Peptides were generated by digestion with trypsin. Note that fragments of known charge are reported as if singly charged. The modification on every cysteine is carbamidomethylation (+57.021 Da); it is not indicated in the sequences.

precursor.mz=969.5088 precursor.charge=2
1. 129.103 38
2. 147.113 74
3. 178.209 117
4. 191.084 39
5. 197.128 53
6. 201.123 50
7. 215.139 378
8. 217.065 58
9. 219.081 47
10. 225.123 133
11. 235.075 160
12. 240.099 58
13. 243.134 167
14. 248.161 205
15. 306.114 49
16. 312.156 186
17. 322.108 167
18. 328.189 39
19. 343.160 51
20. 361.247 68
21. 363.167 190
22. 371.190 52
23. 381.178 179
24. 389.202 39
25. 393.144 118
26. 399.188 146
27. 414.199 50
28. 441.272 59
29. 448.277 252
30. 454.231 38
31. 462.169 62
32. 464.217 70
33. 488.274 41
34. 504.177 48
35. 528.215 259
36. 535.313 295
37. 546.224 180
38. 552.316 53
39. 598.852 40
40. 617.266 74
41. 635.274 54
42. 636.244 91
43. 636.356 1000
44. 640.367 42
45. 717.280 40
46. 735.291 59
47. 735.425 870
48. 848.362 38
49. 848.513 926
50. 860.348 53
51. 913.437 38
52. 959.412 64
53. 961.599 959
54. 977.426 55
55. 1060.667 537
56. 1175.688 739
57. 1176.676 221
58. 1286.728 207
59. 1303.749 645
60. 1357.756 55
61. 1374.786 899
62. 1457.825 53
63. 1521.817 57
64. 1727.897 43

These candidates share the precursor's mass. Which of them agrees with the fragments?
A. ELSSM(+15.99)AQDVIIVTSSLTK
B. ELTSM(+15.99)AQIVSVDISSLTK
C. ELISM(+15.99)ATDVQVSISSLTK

The answer is A.

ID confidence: 99%
Peak labels: 129.103 y1-H2O+, 147.113 y1+, 191.084 int. M(+15.99)A-CO, 201.123 int. LS, 215.139 a2+, 217.065 int. SM(+15.99)-H2O, 219.081 int. M(+15.99)A, 225.123 b2-H2O+, 235.075 int. SM(+15.99), 243.134 b2+, 248.161 y2+, 306.114 int. SM(+15.99)A, 312.156 b3-H2O+, 322.108 int. SSM(+15.99), 328.189 int. DVI, 343.160 int. QDV, 361.247 y3+, 389.202 int. TSSL, 393.144 int. SSM(+15.99)A, 399.188 b4-H2O+, 414.199 int. AQDV, 441.272 int. DVII, 448.277 y4+, 462.169 int. M(+15.99)AQD, 535.313 y5+, 546.224 b5-H2O+, 617.266 b6-H2O+, 635.274 b6+, 636.356 y6+, 735.425 y7+, 848.513 y8+, 860.348 b8-H2O+, 959.412 b9-H2O+, 961.599 y9+, 977.426 b9+, 1060.667 y10+, 1175.688 y11+, 1286.728 y12-NH3+, 1303.749 y12+, 1357.756 y13-NH3+, 1374.786 y13+, 1457.825 y14-CH4SO+, 1521.817 y14+